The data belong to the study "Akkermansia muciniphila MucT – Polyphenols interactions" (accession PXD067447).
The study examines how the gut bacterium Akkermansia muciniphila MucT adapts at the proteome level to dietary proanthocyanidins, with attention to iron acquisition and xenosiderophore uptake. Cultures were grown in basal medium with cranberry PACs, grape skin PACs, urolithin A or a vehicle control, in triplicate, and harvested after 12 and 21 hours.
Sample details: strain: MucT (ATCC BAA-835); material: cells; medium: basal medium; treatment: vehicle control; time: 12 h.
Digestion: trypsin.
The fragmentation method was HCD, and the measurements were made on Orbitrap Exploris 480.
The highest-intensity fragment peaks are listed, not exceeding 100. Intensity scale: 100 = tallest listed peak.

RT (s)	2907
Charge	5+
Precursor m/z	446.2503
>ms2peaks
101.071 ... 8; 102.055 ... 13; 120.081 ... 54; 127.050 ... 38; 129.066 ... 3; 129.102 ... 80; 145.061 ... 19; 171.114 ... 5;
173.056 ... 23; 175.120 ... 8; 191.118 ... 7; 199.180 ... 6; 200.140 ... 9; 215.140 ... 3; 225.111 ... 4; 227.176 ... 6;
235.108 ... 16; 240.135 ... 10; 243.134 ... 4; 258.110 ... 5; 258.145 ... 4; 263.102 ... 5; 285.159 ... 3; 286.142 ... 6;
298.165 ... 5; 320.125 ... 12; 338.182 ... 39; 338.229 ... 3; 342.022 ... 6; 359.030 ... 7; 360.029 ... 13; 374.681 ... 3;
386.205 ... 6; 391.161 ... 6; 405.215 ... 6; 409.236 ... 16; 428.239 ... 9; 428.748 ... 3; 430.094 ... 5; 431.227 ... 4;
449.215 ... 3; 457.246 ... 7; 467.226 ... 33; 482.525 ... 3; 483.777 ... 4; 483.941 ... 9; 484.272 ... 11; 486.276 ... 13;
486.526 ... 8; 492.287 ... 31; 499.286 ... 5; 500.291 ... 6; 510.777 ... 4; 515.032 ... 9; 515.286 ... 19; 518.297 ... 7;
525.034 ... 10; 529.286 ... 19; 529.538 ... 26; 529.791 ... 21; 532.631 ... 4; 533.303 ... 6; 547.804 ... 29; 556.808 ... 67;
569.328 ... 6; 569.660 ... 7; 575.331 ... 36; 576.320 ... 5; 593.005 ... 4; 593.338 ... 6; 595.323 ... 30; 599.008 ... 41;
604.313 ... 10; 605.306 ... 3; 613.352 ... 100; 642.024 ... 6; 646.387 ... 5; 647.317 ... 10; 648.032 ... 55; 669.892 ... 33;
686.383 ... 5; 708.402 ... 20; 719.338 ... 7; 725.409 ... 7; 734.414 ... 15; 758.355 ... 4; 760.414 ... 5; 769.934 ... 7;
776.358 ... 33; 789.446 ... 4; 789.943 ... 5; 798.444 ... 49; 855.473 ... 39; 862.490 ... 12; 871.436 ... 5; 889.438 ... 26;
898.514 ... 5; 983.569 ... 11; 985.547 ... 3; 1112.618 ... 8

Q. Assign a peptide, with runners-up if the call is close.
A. LGDFAKGAELLEKFLKEYR
Conf.: 99%
Not ruled out: -

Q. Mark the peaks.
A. 175.12 -> y1 +R; 338.18 -> y2 +Y; 467.23 -> y3 +E; 595.32 -> y4 +K; 298.17 -> y4^2+; 708.40 -> y5 +L; 855.47 -> y6 +F; 428.24 -> y6^2+; 983.57 -> y7 +K; 492.29 -> y7^2+; 1112.62 -> y8 +E; 556.81 -> y8^2+; 613.35 -> y9^2+ +L; 409.24 -> y9^3+; 669.89 -> y10^2+ +L; 734.41 -> y11^2+ +E; 769.93 -> y12^2+ +A; 798.44 -> y13^2+ +G; 532.63 -> y13^3+; 862.49 -> y14^2+ +K; 575.33 -> y14^3+; 599.01 -> y15^3+ +A; 648.03 -> y16^3+ +F; 686.38 -> y17^3+ +D; 171.11 -> b2 +LG; 286.14 -> b3 +D; 889.44 -> b9; 449.22 -> y3-H2O; 225.11 -> y3-H2O^2+; 483.78 -> y7-NH3^2+; 547.80 -> y8-H2O^2+; 725.41 -> y11-H2O^2+; 789.45 -> y13-H2O^2+; 789.94 -> y13-NH3^2+; 871.44 -> b9-H2O; 258.15 -> a3; 101.07 -> internal GA-CO; 129.07 -> internal GA; 145.06 -> internal GD-CO; 173.06 -> internal GD; 199.18 -> internal LL-CO; 200.14 -> internal AK; 215.14 -> internal EL-CO; 227.18 -> internal LL; 235.11 -> internal DF-CO; 243.13 -> internal EL; 258.11 -> internal GAE; 263.10 -> internal DF; 320.13 -> internal GDF; 386.21 -> internal KGAE; 391.16 -> internal GDFA; 405.22 -> internal EKF; 518.30 -> internal LEKF; 102.06 -> immonium E; 120.08 -> immonium F